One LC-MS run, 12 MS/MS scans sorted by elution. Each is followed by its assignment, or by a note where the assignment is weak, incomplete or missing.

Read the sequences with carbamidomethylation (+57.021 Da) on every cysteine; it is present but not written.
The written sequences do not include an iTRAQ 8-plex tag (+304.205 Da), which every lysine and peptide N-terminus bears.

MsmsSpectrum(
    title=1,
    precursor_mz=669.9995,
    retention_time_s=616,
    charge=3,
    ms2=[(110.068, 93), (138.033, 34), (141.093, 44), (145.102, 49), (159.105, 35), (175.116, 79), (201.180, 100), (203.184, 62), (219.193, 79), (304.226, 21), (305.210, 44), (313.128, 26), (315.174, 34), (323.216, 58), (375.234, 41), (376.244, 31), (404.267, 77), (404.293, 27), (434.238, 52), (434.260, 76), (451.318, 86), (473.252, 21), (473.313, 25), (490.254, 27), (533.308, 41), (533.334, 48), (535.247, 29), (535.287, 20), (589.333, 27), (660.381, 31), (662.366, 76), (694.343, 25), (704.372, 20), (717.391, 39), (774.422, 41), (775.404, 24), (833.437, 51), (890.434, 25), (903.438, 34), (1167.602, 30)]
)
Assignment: VEQ(+0.98)GNGNTEGQVDISR
Chance of being right: 60%
Other possibilities: VEQGN(+0.98)GNTEGQVDISR (40%)
Measured neutral mass: 2006.977 Da
Assignments (top candidate):
  175.12 y1
  375.23 y3
  490.25 y4
  589.33 y5
  717.39 y6
  774.42 y7
  903.44 y8
  533.33 b2
  662.37 b3
  833.44 b5

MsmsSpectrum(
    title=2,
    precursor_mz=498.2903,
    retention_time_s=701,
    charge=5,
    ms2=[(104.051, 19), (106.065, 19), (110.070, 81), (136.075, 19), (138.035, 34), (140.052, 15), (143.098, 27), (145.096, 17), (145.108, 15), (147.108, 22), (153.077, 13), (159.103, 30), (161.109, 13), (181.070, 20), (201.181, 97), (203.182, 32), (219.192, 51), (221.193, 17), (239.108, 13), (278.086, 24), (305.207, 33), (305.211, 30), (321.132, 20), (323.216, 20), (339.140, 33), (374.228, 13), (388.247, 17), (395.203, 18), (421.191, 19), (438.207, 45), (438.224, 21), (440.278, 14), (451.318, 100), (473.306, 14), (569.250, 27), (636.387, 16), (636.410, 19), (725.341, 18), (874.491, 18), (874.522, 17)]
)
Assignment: no peptide assigned
Measured neutral mass: 2486.415 Da

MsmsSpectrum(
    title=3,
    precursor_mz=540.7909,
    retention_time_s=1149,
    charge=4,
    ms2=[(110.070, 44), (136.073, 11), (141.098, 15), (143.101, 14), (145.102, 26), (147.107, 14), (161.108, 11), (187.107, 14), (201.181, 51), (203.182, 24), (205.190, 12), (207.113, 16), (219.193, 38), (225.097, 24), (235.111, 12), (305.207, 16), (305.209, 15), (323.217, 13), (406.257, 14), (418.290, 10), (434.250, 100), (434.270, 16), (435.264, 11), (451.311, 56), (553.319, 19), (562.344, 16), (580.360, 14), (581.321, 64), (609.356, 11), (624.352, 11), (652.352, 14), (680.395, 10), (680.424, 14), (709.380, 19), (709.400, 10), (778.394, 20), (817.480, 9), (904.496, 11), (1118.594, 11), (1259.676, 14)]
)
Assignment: EFAGSFVN(+0.98)VSHTQK
Chance of being right: 90%
Other possibilities: none
Chemical formula: C83[13C]14H150N24[15N]2O29
Calculated mass: 2159.1472 Da
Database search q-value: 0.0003
Measured neutral mass: 2159.134 Da
Residues whose order the peaks leave open: S5-V7, N8-V9, T12-Q13
Assignments:
  451.31 y1
  680.42 y3
  817.48 y4
  904.50 y5
  1118.59 y7
  434.25 b1
  581.32 b2
  652.35 b3
  709.38 b4
  562.34 y2-17
  778.39 b5-18
  406.26 a1
  553.32 a2
  624.35 a3
  187.11 internal VS
  225.10 internal SH
  110.07 imm(H)
  305.21 intact tag

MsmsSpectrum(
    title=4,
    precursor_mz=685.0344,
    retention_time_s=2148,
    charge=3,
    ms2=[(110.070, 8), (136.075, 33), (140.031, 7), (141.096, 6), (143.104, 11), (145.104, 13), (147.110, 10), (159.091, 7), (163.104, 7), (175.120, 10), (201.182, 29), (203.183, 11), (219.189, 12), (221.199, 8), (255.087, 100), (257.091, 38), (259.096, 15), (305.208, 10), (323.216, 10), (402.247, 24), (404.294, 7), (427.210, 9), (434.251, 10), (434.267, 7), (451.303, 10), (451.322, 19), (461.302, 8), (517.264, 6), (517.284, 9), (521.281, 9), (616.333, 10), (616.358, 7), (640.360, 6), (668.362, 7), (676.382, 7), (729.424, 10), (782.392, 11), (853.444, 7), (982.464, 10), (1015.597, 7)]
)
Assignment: ESFNAEAASLLVN(+0.98)NLR
Chance of being right: 98%
Other possibilities: none
Chemical formula: C82[13C]7H145N24[15N]O30
Calculated mass: 2052.0794 Da
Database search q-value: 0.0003
Measured neutral mass: 2052.081 Da
Residues whose order the peaks leave open: A7-L10, N14-L15
Assignments:
  175.12 y1
  402.25 y3
  517.26 y4
  616.33 y5
  729.42 y6
  434.25 b1
  521.28 b2
  668.36 b3
  782.39 b4
  853.44 b5
  982.46 b6
  640.36 a3
  305.21 intact tag

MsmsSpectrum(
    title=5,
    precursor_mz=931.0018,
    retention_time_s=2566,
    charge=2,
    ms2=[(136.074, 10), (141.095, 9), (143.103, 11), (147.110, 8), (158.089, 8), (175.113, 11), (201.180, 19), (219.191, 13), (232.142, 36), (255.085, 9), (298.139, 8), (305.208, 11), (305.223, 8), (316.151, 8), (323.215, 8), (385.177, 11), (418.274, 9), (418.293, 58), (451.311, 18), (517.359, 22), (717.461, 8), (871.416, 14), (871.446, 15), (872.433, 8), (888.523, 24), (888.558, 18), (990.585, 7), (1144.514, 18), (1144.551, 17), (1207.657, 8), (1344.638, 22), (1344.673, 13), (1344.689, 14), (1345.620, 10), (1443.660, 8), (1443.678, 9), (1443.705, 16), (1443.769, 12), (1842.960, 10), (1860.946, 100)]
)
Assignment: LVSIASDIN(-17.03)GSLGDGR
Chance of being right: 35%
Other possibilities: none
Measured neutral mass: 1859.989 Da
Assignments:
  232.14 y2
  871.42 y9
  1144.51 y12
  1344.64 y14
  1443.71 y15
  418.29 b1
  517.36 b2
  990.59 b7
  298.14 internal SDI-18
  316.15 internal SDI

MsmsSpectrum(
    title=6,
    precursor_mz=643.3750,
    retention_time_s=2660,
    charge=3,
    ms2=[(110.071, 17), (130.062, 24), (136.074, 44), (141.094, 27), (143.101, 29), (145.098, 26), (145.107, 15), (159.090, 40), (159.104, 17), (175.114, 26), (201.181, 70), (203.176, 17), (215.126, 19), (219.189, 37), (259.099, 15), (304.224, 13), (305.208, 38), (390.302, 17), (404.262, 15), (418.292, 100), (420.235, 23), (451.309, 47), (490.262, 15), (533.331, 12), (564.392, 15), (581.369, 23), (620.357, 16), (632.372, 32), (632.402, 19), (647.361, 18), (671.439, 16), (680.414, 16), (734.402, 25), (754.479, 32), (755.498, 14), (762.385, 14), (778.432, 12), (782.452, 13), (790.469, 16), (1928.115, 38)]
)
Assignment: none found
Measured neutral mass: 1927.103 Da

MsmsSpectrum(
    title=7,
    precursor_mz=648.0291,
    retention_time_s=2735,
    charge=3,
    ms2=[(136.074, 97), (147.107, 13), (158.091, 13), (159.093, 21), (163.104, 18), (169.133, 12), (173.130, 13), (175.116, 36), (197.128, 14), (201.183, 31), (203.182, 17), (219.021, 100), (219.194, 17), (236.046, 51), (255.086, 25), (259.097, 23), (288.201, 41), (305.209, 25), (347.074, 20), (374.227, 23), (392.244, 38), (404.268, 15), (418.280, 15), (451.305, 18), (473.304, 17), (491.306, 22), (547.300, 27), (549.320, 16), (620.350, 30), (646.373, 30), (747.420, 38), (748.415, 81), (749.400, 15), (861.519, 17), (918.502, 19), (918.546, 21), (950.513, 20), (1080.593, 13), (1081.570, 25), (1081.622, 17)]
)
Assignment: SVEQLGYITVLMQR as its M+1 isotope
Chance of being right: 99%
Other possibilities: none
Chemical formula: C79[13C]7H145N22[15N]O25S
Calculated mass: 1940.0708 Da
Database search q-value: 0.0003
Measured neutral mass: 1941.065 Da (M+1 peak)
Residues whose order the peaks leave open: L11-Q13
Assignments:
  175.12 y1
  547.30 y4
  646.37 y5
  747.42 y6
  1080.59 y9
  392.24 b1
  491.31 b2
  620.35 b3
  748.42 b4
  918.50 b6
  1081.57 b7
  158.09 y1-17
  473.30 b2-18
  136.07 imm(Y)
  305.21 intact tag

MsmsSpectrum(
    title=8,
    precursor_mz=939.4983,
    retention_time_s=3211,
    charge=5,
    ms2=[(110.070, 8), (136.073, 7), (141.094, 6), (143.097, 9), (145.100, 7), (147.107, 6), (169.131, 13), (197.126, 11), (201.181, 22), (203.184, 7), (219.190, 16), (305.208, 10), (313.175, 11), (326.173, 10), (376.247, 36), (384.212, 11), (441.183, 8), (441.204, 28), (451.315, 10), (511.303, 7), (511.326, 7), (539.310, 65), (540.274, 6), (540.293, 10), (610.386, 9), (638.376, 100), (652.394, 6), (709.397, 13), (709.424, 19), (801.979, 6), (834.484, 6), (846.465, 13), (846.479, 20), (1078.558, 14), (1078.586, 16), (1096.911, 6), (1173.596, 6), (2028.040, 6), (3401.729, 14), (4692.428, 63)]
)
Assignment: AYVPVEDVLDGEEVDRWVEILDEDKNPIHGNSK as its M+1 isotope
Chance of being right: 90%
Other possibilities: none
Chemical formula: C187[13C]21H327N52[15N]3O67
Calculated mass: 4691.4487 Da
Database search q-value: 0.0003
Measured neutral mass: 4692.455 Da (M+1 peak)
Residues whose order the peaks leave open: P4-D7, V8-D24, K25-I28, N31-S32
Assignments:
  451.32 y1
  652.39 y3
  709.42 y4
  846.48 y5
  801.98 y9^2
  2028.04 y30^2
  376.25 b1
  539.31 b2
  638.38 b3
  1078.59 b7
  511.33 a2
  610.39 a3
  4692.43 prec
  169.13 internal VP-28
  197.13 internal VP
  326.17 internal PVE
  110.07 imm(H)

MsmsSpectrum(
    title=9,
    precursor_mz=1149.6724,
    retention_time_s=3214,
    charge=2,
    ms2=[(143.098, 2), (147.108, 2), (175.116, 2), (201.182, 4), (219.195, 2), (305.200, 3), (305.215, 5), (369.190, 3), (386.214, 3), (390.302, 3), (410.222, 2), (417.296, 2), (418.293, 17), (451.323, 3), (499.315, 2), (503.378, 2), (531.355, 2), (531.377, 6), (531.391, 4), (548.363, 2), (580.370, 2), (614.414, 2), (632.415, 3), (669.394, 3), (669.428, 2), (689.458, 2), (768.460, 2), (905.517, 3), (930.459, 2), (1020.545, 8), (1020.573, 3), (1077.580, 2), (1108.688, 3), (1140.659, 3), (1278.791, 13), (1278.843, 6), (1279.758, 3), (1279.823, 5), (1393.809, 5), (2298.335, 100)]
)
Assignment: IITGSEN(+0.98)GIINLVGILPNR
Chance of being right: 99%
Other possibilities: none
Chemical formula: C95[13C]7H176N27[15N]O31
Calculated mass: 2297.3262 Da
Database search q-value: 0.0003
Measured neutral mass: 2297.330 Da
Residues whose order the peaks leave open: S5-E6, I10-L12, G14-L16, P17-N18
Assignments:
  175.12 y1
  386.21 y3
  669.39 y6
  768.46 y7
  1108.69 y10
  1278.79 y12
  1393.81 y13
  418.29 b1
  531.38 b2
  632.42 b3
  689.46 b4
  905.52 b6
  1020.55 b7
  1077.58 b8
  369.19 y3-17
  614.41 b3-18
  390.30 a1
  503.38 a2
  1140.66 prec-18^2

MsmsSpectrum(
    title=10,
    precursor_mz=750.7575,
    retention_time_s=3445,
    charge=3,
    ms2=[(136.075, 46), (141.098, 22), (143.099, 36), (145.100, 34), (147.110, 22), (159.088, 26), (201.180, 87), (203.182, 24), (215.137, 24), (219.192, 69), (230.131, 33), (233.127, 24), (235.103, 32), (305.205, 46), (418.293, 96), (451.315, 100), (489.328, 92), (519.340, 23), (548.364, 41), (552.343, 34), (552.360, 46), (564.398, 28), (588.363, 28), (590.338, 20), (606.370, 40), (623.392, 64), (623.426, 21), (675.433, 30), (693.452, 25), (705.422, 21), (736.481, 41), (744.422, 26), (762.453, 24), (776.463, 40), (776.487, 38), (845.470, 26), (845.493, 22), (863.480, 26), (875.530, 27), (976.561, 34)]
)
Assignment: LAWSTLFEN(+0.98)FLATK
Chance of being right: 85%
Other possibilities: none
Chemical formula: C93[13C]14H164N22[15N]2O28
Calculated mass: 2249.2557 Da
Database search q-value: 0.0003
Organism: Arachis hypogaea
Measured neutral mass: 2249.251 Da
Residues whose order the peaks leave open: W3-S4, F7-F10
Assignments:
  451.32 y1
  552.36 y2
  623.39 y3
  736.48 y4
  418.29 b1
  489.33 b2
  762.45 b4
  863.48 b5
  976.56 b6
  606.37 y3-17
  744.42 b4-18
  845.49 b5-18
  159.09 imm(W)

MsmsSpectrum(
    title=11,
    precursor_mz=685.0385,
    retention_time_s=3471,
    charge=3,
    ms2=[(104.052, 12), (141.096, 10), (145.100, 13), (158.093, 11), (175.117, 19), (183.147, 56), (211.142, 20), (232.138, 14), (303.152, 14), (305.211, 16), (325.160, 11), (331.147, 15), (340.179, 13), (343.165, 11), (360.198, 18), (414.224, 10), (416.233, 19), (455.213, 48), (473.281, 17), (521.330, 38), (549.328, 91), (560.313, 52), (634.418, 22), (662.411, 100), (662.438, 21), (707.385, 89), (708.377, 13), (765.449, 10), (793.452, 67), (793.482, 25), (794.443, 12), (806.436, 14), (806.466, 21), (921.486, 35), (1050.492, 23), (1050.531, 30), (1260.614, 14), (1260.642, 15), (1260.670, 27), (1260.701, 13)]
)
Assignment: PFLMPIEDVFSIQGR
Chance of being right: 99%
Other possibilities: none
Chemical formula: C88[13C]7H149N22[15N]O25S
Calculated mass: 2052.1021 Da
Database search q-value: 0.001
Measured neutral mass: 2052.094 Da
Residues whose order the peaks leave open: P1-F2, P5-I6
Assignments:
  175.12 y1
  232.14 y2
  360.20 y3
  473.28 y4
  560.31 y5
  707.39 y6
  806.47 y7
  921.49 y8
  1050.53 y9
  1260.67 y11
  549.33 b2
  662.41 b3
  793.45 b4
  158.09 y1-17
  521.33 a2
  634.42 a3
  183.15 internal PI-28
  211.14 internal PI
  455.21 internal PIED
  104.05 imm(M)
  305.21 intact tag

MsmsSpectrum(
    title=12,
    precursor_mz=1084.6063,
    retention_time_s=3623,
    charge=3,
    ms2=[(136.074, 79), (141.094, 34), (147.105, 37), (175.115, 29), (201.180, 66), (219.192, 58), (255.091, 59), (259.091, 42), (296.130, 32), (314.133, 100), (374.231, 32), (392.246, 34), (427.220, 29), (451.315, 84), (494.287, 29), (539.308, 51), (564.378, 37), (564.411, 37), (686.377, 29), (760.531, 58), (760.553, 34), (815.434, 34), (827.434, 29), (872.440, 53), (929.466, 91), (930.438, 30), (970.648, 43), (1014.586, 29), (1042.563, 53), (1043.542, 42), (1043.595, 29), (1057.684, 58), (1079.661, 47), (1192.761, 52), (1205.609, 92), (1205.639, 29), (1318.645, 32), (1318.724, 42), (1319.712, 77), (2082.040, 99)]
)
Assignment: SFFEGGIYLPTDIISDISPLPVLK plus a sodium ion in place of a proton (+21.982 Da), site not determined
Chance of being right: 90%
Other possibilities: none
Measured neutral mass: 3250.797 Da
Assignments:
  451.32 y1
  564.41 y2
  760.53 y4
  970.65 y6
  1057.68 y7
  392.25 b1
  539.31 b2
  686.38 b3
  815.43 b4
  872.44 b5
  929.47 b6
  1042.56 b7
  1205.61 b8
  1318.72 b9
  2082.04 b16
  314.13 internal PTD
  427.22 internal LPTD
  136.07 imm(Y)

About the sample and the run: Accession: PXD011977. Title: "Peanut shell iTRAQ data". Taxon: Arachis hypogaea. The digesting enzyme was trypsin. The mass spectrometer was TripleTOF 5600.